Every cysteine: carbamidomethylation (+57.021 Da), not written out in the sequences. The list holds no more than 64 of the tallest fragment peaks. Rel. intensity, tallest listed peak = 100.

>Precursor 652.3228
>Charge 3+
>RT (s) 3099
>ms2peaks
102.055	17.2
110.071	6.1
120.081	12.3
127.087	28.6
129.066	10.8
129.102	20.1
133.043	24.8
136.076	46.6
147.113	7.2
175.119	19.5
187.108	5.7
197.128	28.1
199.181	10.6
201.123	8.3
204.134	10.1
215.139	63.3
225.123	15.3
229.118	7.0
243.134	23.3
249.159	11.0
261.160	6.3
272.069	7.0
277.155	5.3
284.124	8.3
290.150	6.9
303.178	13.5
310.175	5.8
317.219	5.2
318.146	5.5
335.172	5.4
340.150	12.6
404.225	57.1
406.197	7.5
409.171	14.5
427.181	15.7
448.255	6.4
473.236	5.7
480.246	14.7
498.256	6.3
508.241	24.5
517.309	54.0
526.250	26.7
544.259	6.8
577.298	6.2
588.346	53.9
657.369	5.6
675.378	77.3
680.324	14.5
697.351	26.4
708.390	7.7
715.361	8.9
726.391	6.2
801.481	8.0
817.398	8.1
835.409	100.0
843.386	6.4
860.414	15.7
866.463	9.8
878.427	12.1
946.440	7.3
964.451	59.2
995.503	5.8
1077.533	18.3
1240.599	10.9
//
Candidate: EIDSVK(+43.01)YLECSALTQR
Estimated confidence: 0.99
Other contenders: none in contention
Formula: C82H135N23O30S
Precursor mass error: -0.0 ppm
Precursor neutral mass: 1953.947 Da
Order not shown by the fragments: E1-I2, D3-V5
Peak assignments: 102.055 [a1], 133.043 [C(cam) immonium], 136.076 [Y immonium], 175.119 [y1], 187.108 [int. SV], 201.123 [int. ID-28], 215.139 [a2], 225.123 [b2-18], 229.118 [int. ID], 243.134 [b2], 249.159 [int. YL-28], 277.155 [int. YL], 303.178 [y2], 335.172 [int. K(+43.01)Y], 340.150 [b3-18], 404.225 [y3], 406.197 [int. YLE], 427.181 [b4-18], 448.255 [int. K(+43.01)YL], 473.236 [int. DSVK(+43.01)], 517.309 [y4], 526.250 [b5-18], 544.259 [b5], 577.298 [int. K(+43.01)YLE], 588.346 [y5], 657.369 [y6-18], 675.378 [y6], 697.351 [b6-18], 715.361 [b6], 817.398 [y7-18], 835.409 [y7], 860.414 [b7-18], 878.427 [b7], 946.440 [y8-18], 964.451 [y8], 1077.533 [y9], 1240.599 [y10]

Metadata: Organism: Homo sapiens. Sample conditions: clinical group: histologically normal; time: adult; material: CD4+ T cells; extract: SDS-PAGE gel protein fractionation; method: gel fractionation, LTQ Orbitrap Velos; fraction: 13. Digestion: trypsin. Tandem mass spectra were obtained by HCD.